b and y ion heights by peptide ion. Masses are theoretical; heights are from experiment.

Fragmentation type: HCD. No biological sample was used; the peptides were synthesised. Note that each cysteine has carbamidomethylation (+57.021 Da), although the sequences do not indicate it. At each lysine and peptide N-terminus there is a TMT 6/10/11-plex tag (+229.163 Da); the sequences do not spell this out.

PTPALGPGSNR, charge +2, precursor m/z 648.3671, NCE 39
175.119   76 "y1",
289.162   6 "y2",
327.223   5 "b1",
376.194   4 "y3",
428.271   72 "b2",
530.268   14 "y5",
587.290   27 "y6",
596.361   47 "b4",
700.374   15 "y7",
709.445   46 "b5",
766.466   49 "b6",
771.411   5 "y8",
868.464   100 "y9",
920.540   8 "b8",
969.511   14 "y10"

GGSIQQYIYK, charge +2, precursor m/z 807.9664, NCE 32
287.192   16 "b1",
344.213   13 "b2",
376.276   84 "y1",
431.245   52 "b3",
539.339   100 "y2",
544.329   52 "b4",
652.423   47 "y3",
672.388   63 "b5",
800.446   75 "b6",
815.486   53 "y4",
943.545   36 "y5",
963.510   82 "b7",
1071.604   36 "y6",
1076.594   69 "b8",
1184.688   13 "y7",
1239.657   33 "b9",
1328.741   9 "y9"

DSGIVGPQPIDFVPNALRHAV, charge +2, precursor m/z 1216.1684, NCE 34
326.182   12 "y3",
345.197   35 "b1",
432.229   10 "b2",
482.283   6 "y4",
489.251   38 "b3",
595.367   6 "y5",
602.335   100 "b4",
701.403   100 "b5",
758.425   41 "b6",
780.448   4 "y7",
877.500   60 "y8",
976.569   10 "y9",
983.536   36 "b8",
1053.581   12 "b18^2",
1122.110   9 "b19^2",
1123.637   71 "y10",
1157.629   10 "b20^2",
1193.673   9 "b10",
1238.664   15 "y11",
1308.700   27 "b11",
1448.801   38 "y13",
1455.768   8 "b12",
1554.837   10 "b13",
1673.912   12 "y15",
1730.934   35 "y16",
1830.002   9 "y17"

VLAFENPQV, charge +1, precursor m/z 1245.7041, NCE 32
246.145   3 "y2",
329.239   52 "b1",
343.198   26 "y3",
442.323   64 "b2",
457.241   4 "y4",
513.360   94 "b3",
660.428   57 "b4",
789.471   93 "b5",
903.514   100 "b6",
1000.567   5 "b7",
1128.625   7 "b8"

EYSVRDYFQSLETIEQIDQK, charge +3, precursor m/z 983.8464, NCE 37
359.213   21 "b1",
376.276   52 "y1",
490.256   19 "b6^2",
504.334   100 "y2",
522.276   8 "b2",
602.343   4 "y8^2",
609.308   7 "b3",
619.361   56 "y3",
645.322   6 "b8^2",
708.377   8 "b4",
709.351   16 "b9^2",
732.445   23 "y4",
752.867   17 "b10^2",
809.409   16 "b11^2",
860.504   17 "y5",
873.930   37 "b12^2",
924.454   24 "b13^2",
989.547   19 "y6",
1045.518   10 "b15^2",
1102.631   7 "y7",
1203.678   8 "y8",
1223.602   4 "b18^2"

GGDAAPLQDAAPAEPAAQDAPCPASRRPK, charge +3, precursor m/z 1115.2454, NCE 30
287.192   4 "b1",
344.213   3 "b2",
376.276   1 "y1",
459.240   56 "b3",
473.328   9 "y2",
520.830   3 "y7^2",
530.277   33 "b4",
601.314   64 "b5",
629.430   4 "y3",
649.372   7 "y9^2",
684.890   100 "y10^2",
698.367   5 "b6",
742.404   2 "y11^2",
806.433   1 "y12^2",
811.451   11 "b7",
841.952   2 "y13^2",
925.996   29 "y15^2",
939.510   5 "b8",
990.518   2 "y16^2",
1026.036   1 "y17^2",
1040.653   2 "y7",
1054.537   18 "b9",
1074.563   12 "y18^2",
1125.574   8 "b10"

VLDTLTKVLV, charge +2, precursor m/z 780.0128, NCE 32
231.170   3 "y2",
329.239   35 "b1",
330.239   5 "y3",
442.323   16 "b2",
557.350   47 "b3",
615.397   37 "b7^2",
615.897   17 "y9^2",
658.397   7 "b4",
664.931   95 "b8^2",
687.497   8 "y4",
721.473   100 "b9^2",
788.544   12 "y5",
872.529   4 "b6",
901.628   3 "y6",
1002.676   33 "y7",
1117.703   11 "y8",
1230.787   20 "y9"